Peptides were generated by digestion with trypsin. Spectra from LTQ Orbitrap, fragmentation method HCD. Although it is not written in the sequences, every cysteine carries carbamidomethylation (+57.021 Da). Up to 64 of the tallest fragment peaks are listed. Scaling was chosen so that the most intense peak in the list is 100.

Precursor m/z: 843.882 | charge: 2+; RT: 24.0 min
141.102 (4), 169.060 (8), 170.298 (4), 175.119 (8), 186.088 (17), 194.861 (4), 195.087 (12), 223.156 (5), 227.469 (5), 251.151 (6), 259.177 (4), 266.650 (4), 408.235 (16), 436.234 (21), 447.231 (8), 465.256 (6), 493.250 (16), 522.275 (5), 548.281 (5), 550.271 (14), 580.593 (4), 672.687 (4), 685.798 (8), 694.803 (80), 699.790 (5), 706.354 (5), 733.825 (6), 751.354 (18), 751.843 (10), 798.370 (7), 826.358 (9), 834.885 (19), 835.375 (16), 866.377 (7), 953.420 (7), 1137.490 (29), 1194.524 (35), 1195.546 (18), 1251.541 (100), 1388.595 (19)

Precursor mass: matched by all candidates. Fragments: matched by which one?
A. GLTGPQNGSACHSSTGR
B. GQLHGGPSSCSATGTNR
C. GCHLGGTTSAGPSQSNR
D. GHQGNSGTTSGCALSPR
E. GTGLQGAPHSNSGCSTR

Answer: B

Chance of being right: 0.99
Ion assignments:
y13	1251.54
y14^2	694.80
y12	1194.52
y11	1137.49
b4	436.23
parent-H2O^2	834.89
y14	1388.60
y15^2	751.35
b2	186.09
b5	493.25
parent-NH3^2	835.38
a4	408.24
b6	550.27
int(HG)	195.09
b2-NH3	169.06
y1	175.12
y14-H2O^2	685.80
y4	447.23
y8	866.38
y9	953.42
int(LH)	251.15
a5	465.26
int(LH-CO)	223.16
y7	706.35
y5	548.28